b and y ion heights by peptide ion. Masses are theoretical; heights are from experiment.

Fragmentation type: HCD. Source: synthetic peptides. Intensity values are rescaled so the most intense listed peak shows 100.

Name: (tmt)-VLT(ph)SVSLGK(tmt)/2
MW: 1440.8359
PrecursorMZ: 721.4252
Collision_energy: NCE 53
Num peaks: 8
329.239 100 b1
376.276 16 y1
433.297 26 y2
442.323 21 b2
546.381 7 y3
633.413 8 y4
732.482 1 y5
819.514 1 y6

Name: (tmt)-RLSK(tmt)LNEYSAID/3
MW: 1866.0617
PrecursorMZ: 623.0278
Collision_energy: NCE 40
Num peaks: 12
134.045 15 y1
193.639 4 b1++
247.129 24 y2
386.271 11 b1
472.326 9 b4++
528.868 7 b5++
585.890 24 b6++
586.387 22 b3
650.411 100 b7++
731.943 65 b8++
775.459 99 b9++
810.977 29 b10++

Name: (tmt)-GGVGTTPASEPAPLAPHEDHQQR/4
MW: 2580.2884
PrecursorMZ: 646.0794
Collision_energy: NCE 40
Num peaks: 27
175.119 35 y1
287.192 8 b1
303.178 9 y2
344.213 17 b2
431.236 9 y3
443.222 4 y11+++
443.282 38 b3
475.215 32 y7++
500.303 43 b4
523.742 45 y8++
559.260 18 y9++
568.295 75 y4
601.351 60 b5
664.329 28 y11++
683.322 18 y5
702.398 75 b6
748.374 7 y13++
812.365 28 y6
870.488 8 b8
949.423 13 y7
957.520 5 b9
1046.476 100 y8
1117.513 22 y9
1230.597 6 y10
1327.650 16 y11
1398.687 7 y12
1495.740 5 y13

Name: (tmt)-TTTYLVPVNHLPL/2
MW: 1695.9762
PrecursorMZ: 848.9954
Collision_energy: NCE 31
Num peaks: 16
229.155 13 y2
331.218 2 b1
342.239 3 y3
432.266 1 b2
479.298 1 y4
533.313 6 b3
678.380 100 b10++
696.377 9 b4
734.922 39 b11++
789.462 2 y7
809.461 26 b5
908.529 93 b6
1005.582 1 b7
1104.650 10 b8
1218.693 27 b9
1355.752 2 b10

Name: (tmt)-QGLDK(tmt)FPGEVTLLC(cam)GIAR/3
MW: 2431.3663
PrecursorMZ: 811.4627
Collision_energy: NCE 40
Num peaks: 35
120.081 10 immonium F
175.119 50 y1
246.156 7 y2
358.229 36 b1
359.240 7 y3
415.250 21 b2
416.262 16 y4
500.813 35 b5++
528.334 15 b3
574.347 43 b6++
576.292 16 y5
622.874 3 b7++
643.361 90 b4
651.385 11 b8++
689.376 15 y6
715.906 56 b9++
765.440 23 b10++
802.460 18 y7
815.964 34 b11++
872.506 14 b12++
895.513 30 y14++
903.508 25 y8
929.048 5 b13++
953.027 4 y15++
1000.619 5 b5
1002.576 27 y9
1009.569 2 y16++
1037.574 3 b15++
1038.080 11 y17++
1094.116 3 b16++
1131.619 7 y10
1147.688 7 b6
1188.641 18 y11
1285.693 100 y12
1432.762 20 y13